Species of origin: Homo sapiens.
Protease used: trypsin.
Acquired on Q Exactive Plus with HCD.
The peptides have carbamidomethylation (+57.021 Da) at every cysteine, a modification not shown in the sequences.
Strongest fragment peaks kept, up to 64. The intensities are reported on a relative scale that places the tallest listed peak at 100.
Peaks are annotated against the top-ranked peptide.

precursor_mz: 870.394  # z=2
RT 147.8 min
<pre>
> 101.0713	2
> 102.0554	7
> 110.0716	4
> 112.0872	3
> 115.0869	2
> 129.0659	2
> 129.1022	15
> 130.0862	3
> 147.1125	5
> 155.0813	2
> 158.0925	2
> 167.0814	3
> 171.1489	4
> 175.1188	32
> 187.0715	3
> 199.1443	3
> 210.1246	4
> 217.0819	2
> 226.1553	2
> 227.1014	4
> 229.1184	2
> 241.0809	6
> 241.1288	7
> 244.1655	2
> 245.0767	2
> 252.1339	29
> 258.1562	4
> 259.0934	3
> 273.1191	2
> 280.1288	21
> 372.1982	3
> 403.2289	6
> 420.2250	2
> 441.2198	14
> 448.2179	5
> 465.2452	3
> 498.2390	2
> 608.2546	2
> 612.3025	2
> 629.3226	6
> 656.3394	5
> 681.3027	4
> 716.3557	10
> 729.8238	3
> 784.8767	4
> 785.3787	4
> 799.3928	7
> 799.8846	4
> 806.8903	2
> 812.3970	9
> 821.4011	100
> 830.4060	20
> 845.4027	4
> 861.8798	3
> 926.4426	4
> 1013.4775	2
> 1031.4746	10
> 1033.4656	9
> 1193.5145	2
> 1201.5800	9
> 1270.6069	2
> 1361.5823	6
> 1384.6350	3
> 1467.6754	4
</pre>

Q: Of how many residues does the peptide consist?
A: Peptide length = 14 residues.

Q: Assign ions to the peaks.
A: 175.1188 -> y1; 403.2289 -> y3; 629.3226 -> y5; 716.3557 -> y6; 845.4027 -> y7; 1031.4746 -> y8; 1201.5800 -> y10; 258.1562 -> b2; 372.1982 -> b3; 158.0925 -> y1-NH3; 273.1191 -> y2-NH3; 612.3025 -> y5-NH3; 1270.6069 -> y11-H3PO4; 1384.6350 -> y12-H3PO4; 241.1288 -> b2-NH3; 441.2198 -> b4-H3PO4; 498.2390 -> b5-H3PO4; 926.4426 -> b8-H3PO4; 1013.4775 -> b9-H3PO4; 1467.6754 -> b13-H3PO4; 821.4011 -> p-H3PO4++; 861.8798 -> p-NH3++; 217.0819 -> internal ES; 227.1014 -> internal PE; 229.1184 -> internal LD; 102.0554 -> imm E; 112.0872 -> imm R-NH3

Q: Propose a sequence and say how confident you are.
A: TRNS(ph)GIWESPELDR
Confidence: firm, 99%
Other possibilities: none close

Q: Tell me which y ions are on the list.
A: y1, y3, y5, y6, y7, y8 and y10.